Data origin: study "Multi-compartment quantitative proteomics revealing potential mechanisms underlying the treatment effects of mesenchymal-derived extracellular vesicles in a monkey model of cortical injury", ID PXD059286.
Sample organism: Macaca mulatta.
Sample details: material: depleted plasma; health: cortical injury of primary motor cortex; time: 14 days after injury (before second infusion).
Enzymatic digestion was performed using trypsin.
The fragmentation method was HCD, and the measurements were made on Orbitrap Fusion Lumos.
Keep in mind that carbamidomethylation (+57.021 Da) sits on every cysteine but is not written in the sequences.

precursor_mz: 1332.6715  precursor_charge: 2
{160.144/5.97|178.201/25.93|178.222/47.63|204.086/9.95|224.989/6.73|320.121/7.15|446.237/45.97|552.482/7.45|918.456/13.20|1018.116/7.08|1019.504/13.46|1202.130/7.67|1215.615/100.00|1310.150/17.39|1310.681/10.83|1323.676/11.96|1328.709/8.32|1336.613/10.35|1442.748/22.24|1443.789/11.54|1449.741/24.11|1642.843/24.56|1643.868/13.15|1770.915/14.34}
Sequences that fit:
#1 EKLSDASYQSINIPVTQNMVPSSR, probability 90%
PTMs: none; Molecular formula: C113H186N32O40S; Error: +2.2 ppm; Intensity explained: 64%; Cleavages seen: 8 of 23; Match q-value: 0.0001; Neutral mass: 2663.328 Da
Fragment matches: 446.24 y4, 918.46 y8, 1019.50 y9, 1215.62 y11, 1328.71 y12, 1442.75 y13, 1642.84 y15, 1770.92 y16, 1336.61 b12, 1449.74 b13, 1310.68 y12-H2O, 1323.68 prec-H2O++